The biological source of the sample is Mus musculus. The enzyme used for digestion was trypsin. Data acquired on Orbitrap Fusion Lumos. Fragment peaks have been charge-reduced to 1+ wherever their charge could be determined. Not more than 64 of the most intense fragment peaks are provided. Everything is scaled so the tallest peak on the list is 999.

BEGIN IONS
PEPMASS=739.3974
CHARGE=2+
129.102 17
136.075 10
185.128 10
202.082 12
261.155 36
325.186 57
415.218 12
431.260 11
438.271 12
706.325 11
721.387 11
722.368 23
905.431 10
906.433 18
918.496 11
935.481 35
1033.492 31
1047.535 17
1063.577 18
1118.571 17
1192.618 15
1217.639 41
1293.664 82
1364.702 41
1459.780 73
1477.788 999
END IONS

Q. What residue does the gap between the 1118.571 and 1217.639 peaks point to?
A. The gap amounts to 99.068; the matching residue is valine (V) at residue mass 99.068.

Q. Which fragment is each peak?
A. y2 +NK = 261.155, y4 +AV = 431.260, y8 = 935.481, y9 +K = 1063.577, y10 +E = 1192.618, y11 +T = 1293.664, y12 +A = 1364.702, b2 +IA = 185.128, b4 +TE = 415.218, b8 = 918.496, b9 +E = 1047.535, b10 +A = 1118.571, b11 +V = 1217.639, y1-18 = 129.102, prec = 1477.788

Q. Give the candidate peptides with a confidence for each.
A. IATEKDFLEAVNK
Confidence: confident, 99%

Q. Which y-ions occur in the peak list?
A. y2, y4, y8, y9, y10, y11 and y12.

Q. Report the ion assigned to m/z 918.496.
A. The peak at m/z 918.496 is assigned to b8, which represents the first 8 residues (IATEKDFL), charge 1+.

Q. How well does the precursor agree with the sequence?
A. By calculation the m/z is 739.3985, which means an error of -1.5 ppm.